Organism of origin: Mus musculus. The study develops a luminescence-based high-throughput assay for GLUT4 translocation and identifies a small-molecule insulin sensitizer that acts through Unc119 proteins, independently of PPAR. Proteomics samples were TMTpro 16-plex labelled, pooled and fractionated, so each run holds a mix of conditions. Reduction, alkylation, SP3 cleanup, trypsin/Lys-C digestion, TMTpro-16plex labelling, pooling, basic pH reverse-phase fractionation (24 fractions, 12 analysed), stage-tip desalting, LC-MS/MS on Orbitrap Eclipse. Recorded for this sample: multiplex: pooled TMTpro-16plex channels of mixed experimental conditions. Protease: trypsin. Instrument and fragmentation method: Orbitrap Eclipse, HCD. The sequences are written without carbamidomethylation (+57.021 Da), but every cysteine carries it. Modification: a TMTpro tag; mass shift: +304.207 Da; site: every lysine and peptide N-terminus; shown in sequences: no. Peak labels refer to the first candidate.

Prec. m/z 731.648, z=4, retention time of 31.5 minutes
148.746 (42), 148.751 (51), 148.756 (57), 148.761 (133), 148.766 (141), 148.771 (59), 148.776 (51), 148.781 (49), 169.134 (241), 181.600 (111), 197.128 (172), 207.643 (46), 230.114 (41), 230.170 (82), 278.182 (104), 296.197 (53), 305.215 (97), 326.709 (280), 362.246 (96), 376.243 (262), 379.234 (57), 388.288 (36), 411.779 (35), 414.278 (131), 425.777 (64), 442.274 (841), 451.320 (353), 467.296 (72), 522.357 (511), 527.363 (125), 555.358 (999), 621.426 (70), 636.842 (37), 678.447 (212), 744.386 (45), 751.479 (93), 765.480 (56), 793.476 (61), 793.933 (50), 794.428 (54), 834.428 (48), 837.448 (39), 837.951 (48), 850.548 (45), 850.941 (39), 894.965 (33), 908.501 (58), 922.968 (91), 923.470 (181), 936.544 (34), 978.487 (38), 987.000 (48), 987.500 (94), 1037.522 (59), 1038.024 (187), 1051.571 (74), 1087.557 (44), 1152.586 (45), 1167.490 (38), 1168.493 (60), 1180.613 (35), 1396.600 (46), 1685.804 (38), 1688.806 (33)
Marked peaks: none made
Likeliest peptide: unidentified